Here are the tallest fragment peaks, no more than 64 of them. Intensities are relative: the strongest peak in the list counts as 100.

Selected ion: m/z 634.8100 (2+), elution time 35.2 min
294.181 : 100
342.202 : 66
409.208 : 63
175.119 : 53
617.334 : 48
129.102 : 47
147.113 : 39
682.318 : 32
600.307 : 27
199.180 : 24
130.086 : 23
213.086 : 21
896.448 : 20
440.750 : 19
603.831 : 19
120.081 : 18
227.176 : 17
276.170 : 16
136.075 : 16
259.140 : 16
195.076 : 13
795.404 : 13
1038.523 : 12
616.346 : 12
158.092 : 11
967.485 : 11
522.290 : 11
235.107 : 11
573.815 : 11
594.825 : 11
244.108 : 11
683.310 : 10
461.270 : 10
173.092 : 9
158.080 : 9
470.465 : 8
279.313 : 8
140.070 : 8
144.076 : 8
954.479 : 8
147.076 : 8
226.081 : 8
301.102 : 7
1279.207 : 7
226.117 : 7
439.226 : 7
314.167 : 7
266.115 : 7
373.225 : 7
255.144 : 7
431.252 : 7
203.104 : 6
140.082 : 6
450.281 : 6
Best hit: ETAATLNETYR
Conf.: very strong
Close rivals: nothing close
Mods: none
Molecular formula: C53H85N15O21
Calculated monoisotopic mass: 1267.6044 Da
Cleavages seen: 7 of 10
Observed mass: 1267.605 Da
Interpreted peaks: y1 (175.119), y3 (439.226), y5 (682.318), y6 (795.404), y7 (896.448), y8 (967.485), y9 (1038.523), y1-NH3 (158.092), b2-H2O (213.086), a2 (203.104), imm. Y (136.075)

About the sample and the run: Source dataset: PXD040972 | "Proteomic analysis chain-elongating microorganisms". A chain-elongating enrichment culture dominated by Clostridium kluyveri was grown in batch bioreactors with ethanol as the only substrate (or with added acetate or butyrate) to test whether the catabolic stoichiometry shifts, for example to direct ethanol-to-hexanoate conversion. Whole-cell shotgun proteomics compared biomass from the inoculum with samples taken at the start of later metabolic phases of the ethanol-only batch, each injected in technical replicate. Digestion enzyme: trypsin. Tandem mass spectra were obtained on Q Exactive by means of HCD fragmentation.